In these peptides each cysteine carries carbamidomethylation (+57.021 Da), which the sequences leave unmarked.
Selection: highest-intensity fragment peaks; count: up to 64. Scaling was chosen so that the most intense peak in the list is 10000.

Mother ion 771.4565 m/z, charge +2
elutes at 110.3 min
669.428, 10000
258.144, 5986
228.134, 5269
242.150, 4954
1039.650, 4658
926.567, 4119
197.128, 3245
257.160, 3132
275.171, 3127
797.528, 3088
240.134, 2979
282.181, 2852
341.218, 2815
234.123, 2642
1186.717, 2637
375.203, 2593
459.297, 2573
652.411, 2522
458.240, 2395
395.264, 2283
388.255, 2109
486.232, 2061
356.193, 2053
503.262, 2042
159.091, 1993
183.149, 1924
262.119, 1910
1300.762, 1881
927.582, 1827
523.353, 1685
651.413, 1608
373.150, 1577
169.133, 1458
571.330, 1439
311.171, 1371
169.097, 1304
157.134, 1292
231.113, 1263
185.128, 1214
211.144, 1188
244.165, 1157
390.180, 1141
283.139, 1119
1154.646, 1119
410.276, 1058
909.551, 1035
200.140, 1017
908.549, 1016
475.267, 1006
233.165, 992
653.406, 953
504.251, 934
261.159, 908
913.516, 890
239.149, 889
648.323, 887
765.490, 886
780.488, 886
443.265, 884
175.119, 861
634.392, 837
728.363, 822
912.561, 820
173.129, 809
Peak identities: y2 +QK = 275.171; y3 +L = 388.255; y4 +A = 459.297; y6 +PI = 669.428; y7 +K = 797.528; y8 +E = 926.567; y9 +L = 1039.650; y10 +F = 1186.717; y11 +N = 1300.762; b3 +GAL = 242.150; b4 +N = 356.193; b5 +F = 503.262; b11 = 1154.646; y2-H2O = 257.160; y2-NH3 = 258.144; y8-H2O = 908.549; b5-NH3 = 486.232; b7-NH3 = 728.363; a5 = 475.267; int. AL-CO = 157.134; int. PI-CO = 183.149; int. AL = 185.128; int. LN-CO = 200.140; int. PI = 211.144; int. LN = 228.134; int. FL-CO = 233.165; int. NF-CO = 234.123; int. FL = 261.159; int. NF = 262.119; int. PIA = 282.181; int. LNF = 375.203; int. PIAL = 395.264; int. KPIA = 410.276; y8-H2O isotope = 909.551
Rank 1: GALNFLEKPIALQK
Est. probability: 99%
Formula: C72H120N18O19; Theoretical neutral mass: 1540.8977 Da; Precursor mass error: +0.5 ppm; Bond coverage: 9 of 13; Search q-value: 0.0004; Residues the ladder does not order: G1-L3, P9-I10, Q13-K14

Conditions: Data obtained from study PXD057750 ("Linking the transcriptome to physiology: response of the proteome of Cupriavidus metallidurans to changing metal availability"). Sample species: Cupriavidus metallidurans CH34. The sample: medium: Tris-buffered mineral salt medium with sodium gluconate. Protein digestion was performed with trypsin. Run on Orbitrap Exploris 480, fragmented with HCD.